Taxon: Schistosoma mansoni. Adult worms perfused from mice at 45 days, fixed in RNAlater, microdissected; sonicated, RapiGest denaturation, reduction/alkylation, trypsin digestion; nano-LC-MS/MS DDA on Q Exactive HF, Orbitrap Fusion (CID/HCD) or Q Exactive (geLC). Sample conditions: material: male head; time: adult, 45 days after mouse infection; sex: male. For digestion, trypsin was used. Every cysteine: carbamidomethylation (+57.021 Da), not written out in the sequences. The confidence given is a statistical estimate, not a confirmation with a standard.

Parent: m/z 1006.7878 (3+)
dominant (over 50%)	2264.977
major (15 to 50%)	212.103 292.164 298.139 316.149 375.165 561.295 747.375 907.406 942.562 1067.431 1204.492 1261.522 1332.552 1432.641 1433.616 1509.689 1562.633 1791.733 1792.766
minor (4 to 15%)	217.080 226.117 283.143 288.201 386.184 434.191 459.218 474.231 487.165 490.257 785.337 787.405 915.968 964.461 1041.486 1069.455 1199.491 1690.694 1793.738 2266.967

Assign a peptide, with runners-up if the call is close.
ESVFYKPNYVTQETAGHCCWASVER
Match probability: 99%
Not ruled out: none

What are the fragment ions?
212.103: internal PN
217.080: b2+
292.164: internal YK
298.139: b3-H2O+
316.149: b3+
375.165: internal PNY
474.231: b8-H2O++
490.257: y4+
561.295: y5+
747.375: y6+
907.406: y7+
1067.431: y8+
1204.492: y9+
1261.522: y10+
1332.552: y11+
1433.616: y12+
1562.633: y13+
1690.694: y14+
1791.733: y15+
2264.977: y19+

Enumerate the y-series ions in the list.
y4, y5, y6, y7, y8, y9, y10, y11, y12, y13, y14, y15 and y19.

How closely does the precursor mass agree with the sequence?
m/z (calc) = 1006.7885; error = -0.7 ppm.

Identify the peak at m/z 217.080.
mz=217.080; ion=b2+; description=the first 2 residues (ES), charge 1+